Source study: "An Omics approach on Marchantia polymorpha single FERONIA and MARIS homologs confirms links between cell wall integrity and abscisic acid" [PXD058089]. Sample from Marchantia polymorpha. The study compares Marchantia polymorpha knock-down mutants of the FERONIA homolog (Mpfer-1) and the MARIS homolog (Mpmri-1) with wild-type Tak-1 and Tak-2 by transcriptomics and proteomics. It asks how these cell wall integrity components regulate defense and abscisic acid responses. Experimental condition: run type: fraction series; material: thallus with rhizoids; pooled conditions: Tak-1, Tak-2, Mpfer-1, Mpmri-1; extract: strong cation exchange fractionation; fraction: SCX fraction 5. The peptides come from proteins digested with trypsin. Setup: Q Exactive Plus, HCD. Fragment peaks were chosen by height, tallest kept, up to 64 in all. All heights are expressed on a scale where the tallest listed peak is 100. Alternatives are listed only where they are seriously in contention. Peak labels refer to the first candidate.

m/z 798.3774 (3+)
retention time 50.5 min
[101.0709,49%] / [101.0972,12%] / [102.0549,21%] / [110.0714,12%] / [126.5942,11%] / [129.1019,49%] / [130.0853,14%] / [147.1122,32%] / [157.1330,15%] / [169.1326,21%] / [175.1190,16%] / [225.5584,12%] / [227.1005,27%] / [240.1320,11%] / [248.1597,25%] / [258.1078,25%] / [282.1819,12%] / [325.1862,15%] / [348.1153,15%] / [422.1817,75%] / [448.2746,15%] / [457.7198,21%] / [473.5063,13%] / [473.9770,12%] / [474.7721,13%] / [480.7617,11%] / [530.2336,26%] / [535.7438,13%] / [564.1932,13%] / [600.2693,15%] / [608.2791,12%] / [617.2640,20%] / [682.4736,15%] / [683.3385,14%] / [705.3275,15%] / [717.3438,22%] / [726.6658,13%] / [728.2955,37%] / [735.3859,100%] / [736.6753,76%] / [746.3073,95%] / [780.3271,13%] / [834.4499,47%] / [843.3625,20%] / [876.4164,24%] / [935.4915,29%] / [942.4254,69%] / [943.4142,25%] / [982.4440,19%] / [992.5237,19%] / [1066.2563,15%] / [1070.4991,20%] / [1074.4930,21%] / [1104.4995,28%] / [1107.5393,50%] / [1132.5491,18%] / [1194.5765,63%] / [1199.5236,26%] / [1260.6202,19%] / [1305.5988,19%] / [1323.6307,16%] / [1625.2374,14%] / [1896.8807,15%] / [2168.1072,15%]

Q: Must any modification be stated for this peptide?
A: Yes. Modification(s): deamidation on N13.

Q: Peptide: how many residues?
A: The peptide is 23 residues long.

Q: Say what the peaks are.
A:
y1	147.1122
y2	248.1597
y4	448.2746
y7	735.3859
y8	834.4499
y9	935.4915
y10	992.5237
y11	1107.5393
y12	1194.5765
y13	1323.6307
b5	530.2336
b6	617.2640
b7	746.3073
b8	843.3625
b8++	422.1817
b9	942.4254
b10	1070.4991
b10++	535.7438
b11	1199.5236
b11++	600.2693
b15++	780.3271
y1-H2O	129.1019
y1-NH3	130.0853
y13-H2O	1305.5988
y14-H2O++	717.3438
b7-H2O	728.2955
int. EP	227.1005
int. QE	258.1078
int. PVQ	325.1862
Q immonium	101.0709
E immonium	102.0549
H immonium	110.0714

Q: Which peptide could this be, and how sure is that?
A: SSFHASEPVQESN(deam)GTVGTETVTK (0.99)

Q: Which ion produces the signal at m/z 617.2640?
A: The peak at m/z 617.2640 is assigned to b6, which represents the first 6 residues (SSFHAS), charge 1+.

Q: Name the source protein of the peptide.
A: DNA-repair protein Xrcc1 N-terminal domain-containing protein (Mp_5g13240, A0AAF6BHW3), residues 653 to 675; it is shared, with other genes numbering 1.